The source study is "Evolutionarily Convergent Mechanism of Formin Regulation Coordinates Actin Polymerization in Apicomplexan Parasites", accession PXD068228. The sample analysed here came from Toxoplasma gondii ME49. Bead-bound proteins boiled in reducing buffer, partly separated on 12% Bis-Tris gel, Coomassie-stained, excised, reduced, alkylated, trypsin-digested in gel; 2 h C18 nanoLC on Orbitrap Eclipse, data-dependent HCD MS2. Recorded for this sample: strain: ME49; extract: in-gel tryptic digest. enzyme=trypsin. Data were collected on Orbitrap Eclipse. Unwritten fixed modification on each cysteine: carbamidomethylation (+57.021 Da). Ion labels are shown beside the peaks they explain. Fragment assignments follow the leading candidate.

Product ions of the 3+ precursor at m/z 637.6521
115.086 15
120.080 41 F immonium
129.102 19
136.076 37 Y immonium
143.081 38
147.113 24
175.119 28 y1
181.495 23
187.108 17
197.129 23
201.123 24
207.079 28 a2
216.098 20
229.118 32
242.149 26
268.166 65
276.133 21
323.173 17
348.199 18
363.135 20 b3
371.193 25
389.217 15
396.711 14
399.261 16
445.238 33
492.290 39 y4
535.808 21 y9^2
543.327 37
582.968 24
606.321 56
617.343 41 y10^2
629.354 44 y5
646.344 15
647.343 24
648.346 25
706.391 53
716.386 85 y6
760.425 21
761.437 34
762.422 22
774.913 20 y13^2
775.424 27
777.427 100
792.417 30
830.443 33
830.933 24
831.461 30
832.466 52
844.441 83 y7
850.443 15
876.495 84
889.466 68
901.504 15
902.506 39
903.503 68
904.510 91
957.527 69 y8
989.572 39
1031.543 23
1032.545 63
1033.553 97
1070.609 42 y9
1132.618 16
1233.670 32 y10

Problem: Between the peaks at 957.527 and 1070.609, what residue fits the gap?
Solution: Here the gap is 113.082, a match for leucine or isoleucine (L/I) with its residue mass of 113.084.

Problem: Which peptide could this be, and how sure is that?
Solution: M[Oxidation]SQTDVYLLQSHGLFR (firm, 99%)
Looks chimeric with: AAVEAALDALAEK (2+), giving 143.081 (b2); 147.113 (y1); 242.149 (b3); 371.193 (b4); 646.344 (y6); 901.504 (y9)